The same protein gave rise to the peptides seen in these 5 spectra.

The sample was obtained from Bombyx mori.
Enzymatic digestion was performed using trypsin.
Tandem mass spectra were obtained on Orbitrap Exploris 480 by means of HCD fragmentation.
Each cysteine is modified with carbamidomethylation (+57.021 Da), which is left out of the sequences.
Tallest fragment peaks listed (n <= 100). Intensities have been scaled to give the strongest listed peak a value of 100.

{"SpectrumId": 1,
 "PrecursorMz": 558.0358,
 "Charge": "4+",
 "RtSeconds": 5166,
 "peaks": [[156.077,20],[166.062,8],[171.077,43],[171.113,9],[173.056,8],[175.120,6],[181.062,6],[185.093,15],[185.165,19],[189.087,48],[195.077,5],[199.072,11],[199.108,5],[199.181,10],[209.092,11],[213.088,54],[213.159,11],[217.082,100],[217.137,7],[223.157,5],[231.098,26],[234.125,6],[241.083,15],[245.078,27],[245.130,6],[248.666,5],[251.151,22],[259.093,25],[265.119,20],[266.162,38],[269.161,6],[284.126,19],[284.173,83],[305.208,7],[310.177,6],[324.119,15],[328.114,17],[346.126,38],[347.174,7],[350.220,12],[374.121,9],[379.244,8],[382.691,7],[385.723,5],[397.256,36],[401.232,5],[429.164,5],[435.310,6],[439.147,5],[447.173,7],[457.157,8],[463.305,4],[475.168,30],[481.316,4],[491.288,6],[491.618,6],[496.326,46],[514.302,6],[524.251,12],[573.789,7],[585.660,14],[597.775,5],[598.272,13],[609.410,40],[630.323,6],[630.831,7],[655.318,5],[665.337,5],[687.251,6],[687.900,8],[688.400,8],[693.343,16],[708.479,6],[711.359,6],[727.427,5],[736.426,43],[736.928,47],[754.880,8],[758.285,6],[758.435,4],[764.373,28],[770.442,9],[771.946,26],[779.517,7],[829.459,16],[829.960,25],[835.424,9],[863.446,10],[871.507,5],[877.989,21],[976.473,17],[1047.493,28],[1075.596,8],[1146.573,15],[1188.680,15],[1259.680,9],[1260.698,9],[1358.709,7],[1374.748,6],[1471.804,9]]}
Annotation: 284.173 y2 | 397.256 y3 | 496.326 y4 | 248.666 y4²⁺ | 609.410 y5 | 305.208 y5²⁺ | 708.479 y6 | 779.517 y7 | 687.900 y11²⁺ | 736.426 y12²⁺ | 491.288 y12³⁺ | 771.946 y13²⁺ | 829.459 y14²⁺ | 877.989 y15²⁺ | 585.660 y15³⁺ | 217.082 b2 | 346.126 b3 | 475.168 b4 | 687.251 b6 | 758.285 b7 | 266.162 y2-H2O | 379.244 y3-H2O | 727.427 y12-H2O²⁺ | 199.072 b2-H2O | 328.114 b3-H2O | 457.157 b4-H2O | 189.087 a2 | 447.173 a4 | 171.113 int AV | 185.093 int PD-CO | 185.165 int VI-CO | 213.088 int PD | 213.159 int VI | 223.157 int IH-CO | 231.098 int EE-CO | 241.083 int EE-H2O | 245.078 int DE | 245.130 int PF | 251.151 int IH | 259.093 int EE | 284.126 int PDA | 350.220 int VIH | 374.121 int DEE | 401.232 int PFR | 463.305 int IVIH | 764.373 int PFRYEA | 491.618 y12³⁺ 13C | 688.400 y11²⁺ 13C | 736.928 y12²⁺ 13C | 829.960 y14²⁺ 13C
Peptide: TDEEPDAPFRYEAVIVIHK (0.99)

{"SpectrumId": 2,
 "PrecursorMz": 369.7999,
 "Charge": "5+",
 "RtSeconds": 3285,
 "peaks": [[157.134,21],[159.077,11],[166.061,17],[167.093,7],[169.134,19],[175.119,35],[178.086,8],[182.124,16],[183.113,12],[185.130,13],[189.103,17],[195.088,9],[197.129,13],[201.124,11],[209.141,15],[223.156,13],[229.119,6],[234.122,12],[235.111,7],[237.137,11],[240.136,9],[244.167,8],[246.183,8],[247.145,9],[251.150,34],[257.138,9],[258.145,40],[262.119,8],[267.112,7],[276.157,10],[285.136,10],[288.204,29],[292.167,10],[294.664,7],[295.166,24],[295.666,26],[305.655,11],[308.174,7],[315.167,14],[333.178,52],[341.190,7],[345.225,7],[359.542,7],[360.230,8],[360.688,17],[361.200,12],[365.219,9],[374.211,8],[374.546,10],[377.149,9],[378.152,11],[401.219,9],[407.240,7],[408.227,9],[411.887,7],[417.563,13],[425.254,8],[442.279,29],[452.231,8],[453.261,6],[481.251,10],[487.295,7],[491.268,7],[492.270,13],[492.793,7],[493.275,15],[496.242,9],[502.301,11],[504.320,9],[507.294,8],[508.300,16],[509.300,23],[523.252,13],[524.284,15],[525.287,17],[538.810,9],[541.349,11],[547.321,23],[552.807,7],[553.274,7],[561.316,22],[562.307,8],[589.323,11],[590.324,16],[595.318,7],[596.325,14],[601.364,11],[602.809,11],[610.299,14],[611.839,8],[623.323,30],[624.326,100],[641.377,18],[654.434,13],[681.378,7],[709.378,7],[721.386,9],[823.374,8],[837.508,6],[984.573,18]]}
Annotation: 276.157 y2 | 333.178 y3 | 167.093 y3²⁺ | 496.242 y4 | 595.318 y5 | 602.809 y10²⁺ | 292.167 b2 | 504.320 b4 | 641.377 b5 | 837.508 b7 | 984.573 b8 | 492.793 b8²⁺ | 561.316 b9²⁺ | 374.546 b9³⁺ | 417.563 b10³⁺ | 258.145 y2-H2O | 315.167 y3-H2O | 374.211 b3-NH3 | 487.295 b4-NH3 | 552.807 b9-NH3²⁺ | 610.299 int PVFHE
Peptide: KYVLHPVFHEVYGEK (0.99)

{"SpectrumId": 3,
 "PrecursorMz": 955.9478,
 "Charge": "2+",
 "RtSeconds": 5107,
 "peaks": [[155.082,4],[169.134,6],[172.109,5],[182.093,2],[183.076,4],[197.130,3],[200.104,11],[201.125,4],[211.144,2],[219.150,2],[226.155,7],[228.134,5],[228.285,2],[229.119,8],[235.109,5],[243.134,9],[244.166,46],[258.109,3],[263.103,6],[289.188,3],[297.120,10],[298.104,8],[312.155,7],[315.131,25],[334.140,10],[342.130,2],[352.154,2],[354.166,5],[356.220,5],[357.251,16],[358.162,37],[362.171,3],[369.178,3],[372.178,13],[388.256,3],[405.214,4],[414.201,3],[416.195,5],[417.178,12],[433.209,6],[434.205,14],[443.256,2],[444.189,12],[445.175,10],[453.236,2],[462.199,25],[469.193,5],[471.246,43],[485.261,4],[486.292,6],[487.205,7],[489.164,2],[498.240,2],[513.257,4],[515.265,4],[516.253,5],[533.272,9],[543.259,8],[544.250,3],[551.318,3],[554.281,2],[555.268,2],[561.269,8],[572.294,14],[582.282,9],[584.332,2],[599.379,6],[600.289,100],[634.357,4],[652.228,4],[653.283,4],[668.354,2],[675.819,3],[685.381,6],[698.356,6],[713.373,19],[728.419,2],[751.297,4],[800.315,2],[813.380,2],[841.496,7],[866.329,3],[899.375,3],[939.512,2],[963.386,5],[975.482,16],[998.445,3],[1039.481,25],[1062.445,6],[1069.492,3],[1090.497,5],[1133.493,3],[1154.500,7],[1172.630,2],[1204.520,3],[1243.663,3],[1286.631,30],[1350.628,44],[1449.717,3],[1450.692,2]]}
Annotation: 289.188 y3 | 388.256 y4 | 551.318 y5 | 698.356 y6 | 813.380 y7 | 1039.481 y9 | 1154.500 y10 | 1350.628 y12 | 675.819 y12²⁺ | 200.104 b2 | 315.131 b3 | 462.199 b4 | 561.269 b5 | 201.125 y2-NH3 | 634.357 y6-CH4SO | 975.482 y9-CH4SO | 1286.631 y12-CH4SO | 182.093 b2-H2O | 183.076 b2-NH3 | 297.120 b3-H2O | 298.104 b3-NH3 | 444.189 b4-H2O | 445.175 b4-NH3 | 543.259 b5-H2O | 172.109 a2 | 434.205 a4 | 533.272 a5 | 312.155 int PVD | 334.140 int ADF | 342.130 int DPE | 362.171 int DFV | 405.214 int YVAA | 433.209 int ADFV | 489.164 int PEDM(+15.99) | 652.228 int PEDM(+15.99)Y | 653.283 int PVDPED | 751.297 int PEDM(+15.99)YV
Peptide: QADFVPVDPEDM(+15.99)YVAAK (0.99)

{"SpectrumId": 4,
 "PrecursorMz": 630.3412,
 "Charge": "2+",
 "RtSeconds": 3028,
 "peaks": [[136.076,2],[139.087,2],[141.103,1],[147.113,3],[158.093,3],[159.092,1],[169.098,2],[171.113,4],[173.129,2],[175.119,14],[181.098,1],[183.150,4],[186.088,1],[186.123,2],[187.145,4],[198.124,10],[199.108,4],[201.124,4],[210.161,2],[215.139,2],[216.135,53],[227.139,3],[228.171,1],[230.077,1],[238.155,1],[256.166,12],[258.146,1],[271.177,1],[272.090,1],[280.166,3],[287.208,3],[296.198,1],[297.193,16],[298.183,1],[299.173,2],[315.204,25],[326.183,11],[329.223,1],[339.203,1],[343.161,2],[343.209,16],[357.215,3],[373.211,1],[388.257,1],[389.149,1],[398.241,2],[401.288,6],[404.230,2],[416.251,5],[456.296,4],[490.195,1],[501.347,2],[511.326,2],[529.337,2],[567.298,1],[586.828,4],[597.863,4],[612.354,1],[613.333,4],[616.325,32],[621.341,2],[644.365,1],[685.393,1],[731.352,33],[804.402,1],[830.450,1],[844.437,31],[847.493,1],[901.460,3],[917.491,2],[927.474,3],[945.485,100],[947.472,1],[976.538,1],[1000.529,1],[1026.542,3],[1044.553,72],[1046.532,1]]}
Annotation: 175.119 y1 | 343.209 y3 | 456.296 y4 | 616.325 y5 | 731.352 y6 | 844.437 y7 | 945.485 y8 | 1044.553 y9 | 586.828 y10²⁺ | 216.135 b2 | 315.204 b3 | 416.251 b4 | 529.337 b5 | 644.365 b6 | 804.402 b7 | 158.093 y1-NH3 | 326.183 y3-NH3 | 927.474 y8-H2O | 1026.542 y9-H2O | 198.124 b2-H2O | 199.108 b2-NH3 | 297.193 b3-H2O | 398.241 b4-H2O | 511.326 b5-H2O | 256.166 b5-H2O²⁺ | 287.208 a3 | 388.257 a4 | 621.341 parent-H2O²⁺ | 141.103 int PA-CO | 169.098 int PA | 173.129 int VT-CO | 187.145 int TL-CO | 201.124 int VT | 215.139 int TL | 228.171 int KV | 389.149 int LDC | 490.195 int TLDC
Peptide: SKVTLDCIPAR (0.99)

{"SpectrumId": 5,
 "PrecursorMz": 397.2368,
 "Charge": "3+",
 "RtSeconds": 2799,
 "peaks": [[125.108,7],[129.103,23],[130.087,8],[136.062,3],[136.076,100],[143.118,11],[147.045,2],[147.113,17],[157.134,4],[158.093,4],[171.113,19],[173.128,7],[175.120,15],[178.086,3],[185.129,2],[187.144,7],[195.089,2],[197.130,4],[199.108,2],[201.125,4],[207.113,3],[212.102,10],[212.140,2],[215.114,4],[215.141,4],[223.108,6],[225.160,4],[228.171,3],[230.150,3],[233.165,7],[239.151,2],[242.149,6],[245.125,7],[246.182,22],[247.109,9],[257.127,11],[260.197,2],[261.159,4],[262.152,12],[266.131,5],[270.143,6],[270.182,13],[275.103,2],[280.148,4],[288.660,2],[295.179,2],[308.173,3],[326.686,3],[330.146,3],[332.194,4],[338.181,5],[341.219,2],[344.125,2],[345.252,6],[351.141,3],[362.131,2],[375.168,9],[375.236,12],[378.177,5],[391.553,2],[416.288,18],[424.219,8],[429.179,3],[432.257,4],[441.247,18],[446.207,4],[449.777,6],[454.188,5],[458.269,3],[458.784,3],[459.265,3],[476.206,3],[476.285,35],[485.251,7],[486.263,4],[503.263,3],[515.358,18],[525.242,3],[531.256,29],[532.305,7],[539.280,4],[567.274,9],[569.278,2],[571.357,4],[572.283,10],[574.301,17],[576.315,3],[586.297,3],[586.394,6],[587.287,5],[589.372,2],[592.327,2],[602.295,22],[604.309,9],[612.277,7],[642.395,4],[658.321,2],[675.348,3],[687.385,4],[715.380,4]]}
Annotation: 147.113 y1 | 246.182 y2 | 345.252 y3 | 173.128 y3²⁺ | 416.288 y4 | 515.358 y5 | 586.394 y6 | 375.236 y7²⁺ | 432.257 y8²⁺ | 230.150 b2 | 441.247 b4 | 604.309 b5 | 675.348 b6 | 338.181 b6²⁺ | 129.103 y1-H2O | 130.087 y1-NH3 | 228.171 y2-H2O | 212.140 b2-H2O | 424.219 b4-NH3 | 586.297 b5-H2O | 587.287 b5-NH3 | 658.321 b6-NH3 | 576.315 a5 | 242.149 int AVA | 270.182 int VAV | 341.219 int AVAV | 375.168 int PNY | 446.207 int PNYA | 136.076 immonium Y
Peptide: KTPNYAVAVVK (0.99)

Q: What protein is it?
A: Transferrin (692564, O97158).

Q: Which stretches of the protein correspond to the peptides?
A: SKVTLDCIPAR (45-55), QADFVPVDPEDMYVAAK (68-84), TDEEPDAPFRYEAVIVIHK (98-116), KYVLHPVFHEVYGEK (436-450), KTPNYAVAVVK (451-461).

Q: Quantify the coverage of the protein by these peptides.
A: 73 of 681 amino acid residues (11%).